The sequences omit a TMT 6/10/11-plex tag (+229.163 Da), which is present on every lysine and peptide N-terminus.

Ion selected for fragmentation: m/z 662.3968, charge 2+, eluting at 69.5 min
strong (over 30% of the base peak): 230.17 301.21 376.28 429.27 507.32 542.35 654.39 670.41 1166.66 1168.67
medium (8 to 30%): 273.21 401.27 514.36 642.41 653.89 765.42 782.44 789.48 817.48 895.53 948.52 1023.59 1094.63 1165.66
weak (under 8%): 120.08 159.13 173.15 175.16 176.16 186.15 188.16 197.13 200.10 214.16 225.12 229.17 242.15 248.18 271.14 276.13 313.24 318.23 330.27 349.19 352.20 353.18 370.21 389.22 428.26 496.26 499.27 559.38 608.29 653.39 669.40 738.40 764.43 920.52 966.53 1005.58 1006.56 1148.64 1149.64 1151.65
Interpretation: AQLQFMK [high]
Mods: only the fixed ones | Elemental formula: C55[13C]8H104N12[15N]2O14S | Precursor mass error: +0.3 ppm | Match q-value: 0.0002 | From protein: Cytochrome c oxidase assembly factor 3, mitochondrial (Ccdc56, P0DKM0) | Species: Drosophila melanogaster | Order not fixed by the main ion series: none
Interpreted peaks: 120.08: imm F, 214.16: int. QL-CO, 230.17: intact tag, 242.15: int. QL, 273.21: a1, 276.13: int. QF, 301.21: b1, 370.21: int. QLQ, 376.28: y1, 389.22: int. LQF, 401.27: a2, 429.27: b2, 507.32: y2, 514.36: a3, 542.35: b3, 642.41: a4, 653.39: precursor-H2O(2+), 653.89: precursor-NH3(2+), 654.39: y3, 670.41: b4, 764.43: y4-H2O, 765.42: y4-NH3, 782.44: y4, 789.48: a5, 817.48: b5, 895.53: y5, 920.52: a6, 948.52: b6, 1006.56: y6-NH3, 1023.59: y6

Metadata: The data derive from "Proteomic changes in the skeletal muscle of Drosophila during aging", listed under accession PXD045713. The sample was sourced from Drosophila melanogaster. The sample: run type: fraction series; strain: w1118; material: thorax (skeletal muscle), male; mixed conditions: age 1 week and 8 weeks; fraction: 8. The peptides result from digestion with trypsin. The measurements used Orbitrap Fusion as the mass spectrometer and HCD for fragmentation.